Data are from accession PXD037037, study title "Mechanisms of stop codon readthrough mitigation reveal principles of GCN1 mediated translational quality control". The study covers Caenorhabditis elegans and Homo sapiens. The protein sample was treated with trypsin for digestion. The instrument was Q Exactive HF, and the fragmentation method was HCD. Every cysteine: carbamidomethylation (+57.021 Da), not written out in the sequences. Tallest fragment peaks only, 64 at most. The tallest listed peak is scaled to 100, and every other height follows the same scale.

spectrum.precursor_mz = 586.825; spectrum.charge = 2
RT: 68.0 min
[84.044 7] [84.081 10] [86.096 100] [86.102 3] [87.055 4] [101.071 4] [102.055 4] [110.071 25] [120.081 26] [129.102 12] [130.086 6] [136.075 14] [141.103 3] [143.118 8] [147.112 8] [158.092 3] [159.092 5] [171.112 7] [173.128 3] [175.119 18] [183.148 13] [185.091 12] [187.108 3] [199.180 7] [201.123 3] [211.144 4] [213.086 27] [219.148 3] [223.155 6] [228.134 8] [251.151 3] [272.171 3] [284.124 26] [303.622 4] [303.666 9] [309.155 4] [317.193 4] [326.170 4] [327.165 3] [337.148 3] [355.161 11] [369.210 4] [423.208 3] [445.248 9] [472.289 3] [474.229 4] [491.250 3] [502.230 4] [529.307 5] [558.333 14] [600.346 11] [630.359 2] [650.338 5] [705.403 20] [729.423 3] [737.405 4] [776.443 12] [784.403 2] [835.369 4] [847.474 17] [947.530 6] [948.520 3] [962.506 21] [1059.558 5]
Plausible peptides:
  IPDAAFIQAAR | 0.99
Modified residues: none
Elemental formula: C53H85N15O15
Calculated monoisotopic mass: 1171.6350 Da
Bond coverage: 9 of 10
Source protein: Intron Large complex component GCFC2 (GCFC2, P16383)
Location: 134-144
Observed mass: 1171.635 Da
Order taken from the database: none
Fragment annotation:
[84.044 7] [immonium Q-17] [84.081 10] [?] [86.096 100] [immonium L/I] [86.102 3] [?] [87.055 4] [?] [101.071 4] [immonium Q] [102.055 4] [?] [110.071 25] [?] [120.081 26] [immonium F] [129.102 12] [?] [130.086 6] [?] [136.075 14] [?] [141.103 3] [?] [143.118 8] [?] [147.112 8] [?] [158.092 3] [y1-17] [159.092 5] [?] [171.112 7] [?] [173.128 3] [?] [175.119 18] [y1] [183.148 13] [a2] [185.091 12] [int(PD-28)] [187.108 3] [?] [199.180 7] [?] [201.123 3] [?] [211.144 4] [b2] [213.086 27] [int(PD)] [219.148 3] [?] [223.155 6] [?] [228.134 8] [?] [251.151 3] [?] [272.171 3] [?] [284.124 26] [int(PDA)] [303.622 4] [?] [303.666 9] [?] [309.155 4] [?] [317.193 4] [y3] [326.170 4] [b3] [327.165 3] [?] [337.148 3] [?] [355.161 11] [int(PDAA)] [369.210 4] [?] [423.208 3] [?] [445.248 9] [y4] [472.289 3] [?] [474.229 4] [?] [491.250 3] [?] [502.230 4] [int(PDAAF)] [529.307 5] [?] [558.333 14] [y5] [600.346 11] [?] [630.359 2] [?] [650.338 5] [?] [705.403 20] [y6] [729.423 3] [?] [737.405 4] [?] [776.443 12] [y7] [784.403 2] [?] [835.369 4] [?] [847.474 17] [y8] [947.530 6] [?] [948.520 3] [?] [962.506 21] [y9] [1059.558 5] [y10]